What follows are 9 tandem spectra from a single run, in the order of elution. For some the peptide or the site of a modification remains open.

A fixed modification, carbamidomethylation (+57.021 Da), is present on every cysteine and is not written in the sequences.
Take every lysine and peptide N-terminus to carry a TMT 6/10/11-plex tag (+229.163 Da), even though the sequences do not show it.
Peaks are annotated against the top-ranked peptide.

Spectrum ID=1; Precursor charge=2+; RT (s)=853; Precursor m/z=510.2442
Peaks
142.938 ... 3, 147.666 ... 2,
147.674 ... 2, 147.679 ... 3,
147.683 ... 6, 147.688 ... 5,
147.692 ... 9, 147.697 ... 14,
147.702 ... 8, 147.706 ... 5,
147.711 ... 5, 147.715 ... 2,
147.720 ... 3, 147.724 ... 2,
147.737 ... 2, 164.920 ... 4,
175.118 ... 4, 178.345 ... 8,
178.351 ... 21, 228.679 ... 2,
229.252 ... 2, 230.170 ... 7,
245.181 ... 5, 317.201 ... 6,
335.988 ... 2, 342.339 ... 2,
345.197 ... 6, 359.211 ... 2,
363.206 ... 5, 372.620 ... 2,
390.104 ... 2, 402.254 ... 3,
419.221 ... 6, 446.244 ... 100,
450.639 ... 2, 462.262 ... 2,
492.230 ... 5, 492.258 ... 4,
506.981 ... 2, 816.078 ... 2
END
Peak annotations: no ion series assigned
Rank 1: unidentified

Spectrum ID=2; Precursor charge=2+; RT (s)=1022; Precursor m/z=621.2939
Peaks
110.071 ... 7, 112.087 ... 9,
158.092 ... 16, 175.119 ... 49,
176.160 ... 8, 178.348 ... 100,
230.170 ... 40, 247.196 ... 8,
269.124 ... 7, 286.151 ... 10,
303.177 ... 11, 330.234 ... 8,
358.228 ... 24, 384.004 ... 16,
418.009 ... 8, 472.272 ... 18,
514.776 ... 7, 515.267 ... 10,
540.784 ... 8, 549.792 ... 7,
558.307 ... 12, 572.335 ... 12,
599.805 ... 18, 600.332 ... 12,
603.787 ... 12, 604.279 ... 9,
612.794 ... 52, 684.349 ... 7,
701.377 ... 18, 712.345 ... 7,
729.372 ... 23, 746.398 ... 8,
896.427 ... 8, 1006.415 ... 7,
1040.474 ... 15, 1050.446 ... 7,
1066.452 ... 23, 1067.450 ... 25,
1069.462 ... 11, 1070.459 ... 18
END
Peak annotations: no ion series assigned
Rank 1: unidentified

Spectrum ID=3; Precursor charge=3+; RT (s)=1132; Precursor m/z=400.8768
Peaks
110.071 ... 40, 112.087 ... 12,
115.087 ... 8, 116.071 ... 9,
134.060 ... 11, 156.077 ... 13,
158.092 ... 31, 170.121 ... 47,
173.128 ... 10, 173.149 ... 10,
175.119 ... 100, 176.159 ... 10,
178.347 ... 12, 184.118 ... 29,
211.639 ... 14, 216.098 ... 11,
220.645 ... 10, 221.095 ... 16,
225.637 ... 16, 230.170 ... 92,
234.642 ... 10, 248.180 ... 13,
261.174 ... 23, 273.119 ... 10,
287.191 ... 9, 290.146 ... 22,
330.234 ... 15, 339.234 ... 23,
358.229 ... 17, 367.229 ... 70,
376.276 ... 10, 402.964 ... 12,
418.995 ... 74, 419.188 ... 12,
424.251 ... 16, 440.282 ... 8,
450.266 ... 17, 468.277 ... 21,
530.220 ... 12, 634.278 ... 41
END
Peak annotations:
175.119: y(1)+ +R
290.146: y(2)+ +D
419.188: y(3)+ +E
634.278: y(5)+ +SQ
367.229: b(1)+ +H
184.118: b(1)++
468.277: b(2)+ +T
234.642: b(2)++
158.092: y(1)-NH3+
273.119: y(2)-NH3+
530.220: y(4)-NH3+
450.266: b(2)-H2O+
225.637: b(2)-H2O++
339.234: a(1)+
440.282: a(2)+
216.098: int. SQ
110.071: imm. H
112.087: imm. R-NH3
230.170: cleaved tag
Rank 1: HTVSQEDR
Conf.: 85%

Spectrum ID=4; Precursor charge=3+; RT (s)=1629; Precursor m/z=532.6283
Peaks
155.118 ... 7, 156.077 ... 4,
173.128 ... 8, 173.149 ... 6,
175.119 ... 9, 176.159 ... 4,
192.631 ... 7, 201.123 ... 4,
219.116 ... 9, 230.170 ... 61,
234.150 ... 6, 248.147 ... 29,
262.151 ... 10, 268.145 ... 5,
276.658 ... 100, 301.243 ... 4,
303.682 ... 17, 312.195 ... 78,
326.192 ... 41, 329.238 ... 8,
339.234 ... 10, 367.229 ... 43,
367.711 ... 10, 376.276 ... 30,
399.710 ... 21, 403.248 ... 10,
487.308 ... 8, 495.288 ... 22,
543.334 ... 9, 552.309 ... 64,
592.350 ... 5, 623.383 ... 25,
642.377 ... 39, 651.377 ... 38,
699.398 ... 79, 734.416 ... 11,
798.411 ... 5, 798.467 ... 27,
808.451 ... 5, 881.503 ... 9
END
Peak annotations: no ion series assigned
Rank 1: unknown

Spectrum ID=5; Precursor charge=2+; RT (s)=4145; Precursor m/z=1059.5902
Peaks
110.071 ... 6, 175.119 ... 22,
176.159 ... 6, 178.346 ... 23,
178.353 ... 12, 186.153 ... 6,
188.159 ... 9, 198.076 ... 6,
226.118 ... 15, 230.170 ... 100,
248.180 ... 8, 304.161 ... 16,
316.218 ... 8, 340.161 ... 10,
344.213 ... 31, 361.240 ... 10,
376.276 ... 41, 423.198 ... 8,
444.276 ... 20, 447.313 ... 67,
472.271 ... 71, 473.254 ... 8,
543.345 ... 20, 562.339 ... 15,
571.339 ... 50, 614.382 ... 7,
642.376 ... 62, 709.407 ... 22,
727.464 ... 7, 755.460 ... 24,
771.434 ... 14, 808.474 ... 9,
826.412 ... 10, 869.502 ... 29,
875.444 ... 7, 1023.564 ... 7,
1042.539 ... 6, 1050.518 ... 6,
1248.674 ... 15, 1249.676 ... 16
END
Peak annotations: no ion series assigned
Rank 1: no reliable match

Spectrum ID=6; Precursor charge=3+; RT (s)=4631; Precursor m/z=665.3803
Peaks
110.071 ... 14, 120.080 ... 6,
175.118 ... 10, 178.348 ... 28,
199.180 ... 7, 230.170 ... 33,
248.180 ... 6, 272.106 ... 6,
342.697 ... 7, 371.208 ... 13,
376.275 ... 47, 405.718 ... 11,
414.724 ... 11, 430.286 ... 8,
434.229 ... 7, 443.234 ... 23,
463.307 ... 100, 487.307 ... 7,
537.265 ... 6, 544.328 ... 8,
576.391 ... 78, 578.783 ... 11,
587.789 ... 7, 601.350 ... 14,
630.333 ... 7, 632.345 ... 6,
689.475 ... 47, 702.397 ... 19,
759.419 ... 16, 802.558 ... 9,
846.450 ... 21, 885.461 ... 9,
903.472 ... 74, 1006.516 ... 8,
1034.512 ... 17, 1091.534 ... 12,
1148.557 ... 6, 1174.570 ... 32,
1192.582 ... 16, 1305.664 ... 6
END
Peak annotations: no ion series assigned
Rank 1: unknown

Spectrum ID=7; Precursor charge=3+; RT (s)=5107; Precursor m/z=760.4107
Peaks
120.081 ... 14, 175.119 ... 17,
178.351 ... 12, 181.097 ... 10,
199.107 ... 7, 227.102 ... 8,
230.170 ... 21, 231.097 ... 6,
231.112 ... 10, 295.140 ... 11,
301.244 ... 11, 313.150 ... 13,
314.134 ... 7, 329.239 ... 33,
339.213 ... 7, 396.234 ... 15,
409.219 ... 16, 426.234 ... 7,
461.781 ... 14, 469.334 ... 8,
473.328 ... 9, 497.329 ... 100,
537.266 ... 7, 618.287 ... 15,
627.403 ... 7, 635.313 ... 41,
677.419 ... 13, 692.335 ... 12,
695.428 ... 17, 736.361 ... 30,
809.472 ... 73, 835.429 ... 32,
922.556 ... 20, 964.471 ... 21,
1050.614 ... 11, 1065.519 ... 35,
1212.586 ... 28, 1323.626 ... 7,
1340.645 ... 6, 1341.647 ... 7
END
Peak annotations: no ion series assigned
Rank 1: unassigned

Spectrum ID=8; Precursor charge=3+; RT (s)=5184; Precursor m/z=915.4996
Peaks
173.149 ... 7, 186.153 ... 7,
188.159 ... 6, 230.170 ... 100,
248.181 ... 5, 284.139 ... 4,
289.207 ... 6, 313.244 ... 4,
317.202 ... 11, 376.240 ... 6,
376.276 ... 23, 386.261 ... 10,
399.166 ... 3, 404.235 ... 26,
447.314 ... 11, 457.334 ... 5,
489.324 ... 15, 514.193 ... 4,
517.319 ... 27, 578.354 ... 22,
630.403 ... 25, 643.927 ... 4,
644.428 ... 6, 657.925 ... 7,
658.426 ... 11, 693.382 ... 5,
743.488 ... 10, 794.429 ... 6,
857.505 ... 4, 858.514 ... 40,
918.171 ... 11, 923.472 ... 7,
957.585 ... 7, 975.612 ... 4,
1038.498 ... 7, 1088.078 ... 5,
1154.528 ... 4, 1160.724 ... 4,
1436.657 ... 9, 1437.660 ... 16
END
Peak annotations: no ion series assigned
Rank 1: no reliable match

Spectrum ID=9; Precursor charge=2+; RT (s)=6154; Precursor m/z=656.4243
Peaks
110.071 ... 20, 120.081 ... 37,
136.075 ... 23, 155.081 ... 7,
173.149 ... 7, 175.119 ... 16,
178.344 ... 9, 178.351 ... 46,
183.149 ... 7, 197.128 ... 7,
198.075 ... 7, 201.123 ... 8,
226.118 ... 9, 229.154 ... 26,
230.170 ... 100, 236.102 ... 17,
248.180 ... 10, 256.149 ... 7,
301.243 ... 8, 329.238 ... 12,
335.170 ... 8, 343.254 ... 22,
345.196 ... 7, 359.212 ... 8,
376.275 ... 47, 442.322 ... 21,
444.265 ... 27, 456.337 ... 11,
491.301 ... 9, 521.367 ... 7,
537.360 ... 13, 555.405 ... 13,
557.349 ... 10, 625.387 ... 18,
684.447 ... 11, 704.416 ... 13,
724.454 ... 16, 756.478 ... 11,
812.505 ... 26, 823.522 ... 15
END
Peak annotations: no ion series assigned
Rank 1: no confident match

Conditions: Organisms in this study: Homo sapiens and Mus musculus. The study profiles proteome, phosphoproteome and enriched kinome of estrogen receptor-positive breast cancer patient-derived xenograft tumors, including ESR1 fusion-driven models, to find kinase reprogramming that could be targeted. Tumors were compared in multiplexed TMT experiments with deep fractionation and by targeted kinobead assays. Recorded for this sample: material: patient-derived xenograft tumor; clinical group: ER-positive breast cancer; fraction: 05. Peptides were generated by digestion with trypsin. The fragmentation method was HCD, and the measurements were made on LTQ Orbitrap.